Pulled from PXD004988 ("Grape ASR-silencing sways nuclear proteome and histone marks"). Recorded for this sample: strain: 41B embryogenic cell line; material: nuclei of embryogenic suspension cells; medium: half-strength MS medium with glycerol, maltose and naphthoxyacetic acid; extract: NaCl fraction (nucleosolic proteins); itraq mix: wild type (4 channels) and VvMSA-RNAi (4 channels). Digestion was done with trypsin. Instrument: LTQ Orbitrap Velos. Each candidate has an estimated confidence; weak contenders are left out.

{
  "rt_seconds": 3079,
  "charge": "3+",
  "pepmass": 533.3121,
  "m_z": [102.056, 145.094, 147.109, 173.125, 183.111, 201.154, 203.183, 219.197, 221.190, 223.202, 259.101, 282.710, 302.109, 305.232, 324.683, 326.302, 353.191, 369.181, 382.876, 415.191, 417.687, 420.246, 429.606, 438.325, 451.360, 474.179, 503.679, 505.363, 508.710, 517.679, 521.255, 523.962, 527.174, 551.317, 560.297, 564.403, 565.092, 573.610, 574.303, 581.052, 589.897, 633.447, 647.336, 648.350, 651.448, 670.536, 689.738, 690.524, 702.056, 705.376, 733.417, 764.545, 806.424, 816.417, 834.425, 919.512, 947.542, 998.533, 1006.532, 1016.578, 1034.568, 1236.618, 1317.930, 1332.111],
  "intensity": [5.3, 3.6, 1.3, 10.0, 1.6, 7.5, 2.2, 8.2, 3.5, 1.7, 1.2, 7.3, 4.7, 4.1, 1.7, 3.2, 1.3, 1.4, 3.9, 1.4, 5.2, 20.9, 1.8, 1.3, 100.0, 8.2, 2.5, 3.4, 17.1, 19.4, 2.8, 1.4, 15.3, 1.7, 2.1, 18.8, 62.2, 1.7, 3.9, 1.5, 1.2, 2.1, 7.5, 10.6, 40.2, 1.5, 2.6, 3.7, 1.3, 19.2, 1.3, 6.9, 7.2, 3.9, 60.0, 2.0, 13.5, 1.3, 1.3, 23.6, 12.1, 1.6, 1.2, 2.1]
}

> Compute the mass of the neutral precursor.
Subtract 1.00728 from the m/z and multiply the result by 3: 1596.914 Da.

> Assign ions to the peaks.
102.056 → imm(E)
282.710 → y2^2
415.191 → internal-LN(deam)GE
420.246 → b1
564.403 → y2
633.447 → y3-H2O
648.350 → b3
651.448 → y3
705.376 → b4
764.545 → y4
806.424 → a5
816.417 → b5-H2O
834.425 → b5
919.512 → a6
947.542 → b6
1034.568 → b7

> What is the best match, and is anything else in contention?
1) (itraq8)-DLN(deam)GELSIK(itraq8) (prob. 98%)

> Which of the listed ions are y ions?
y2, y3 and y4.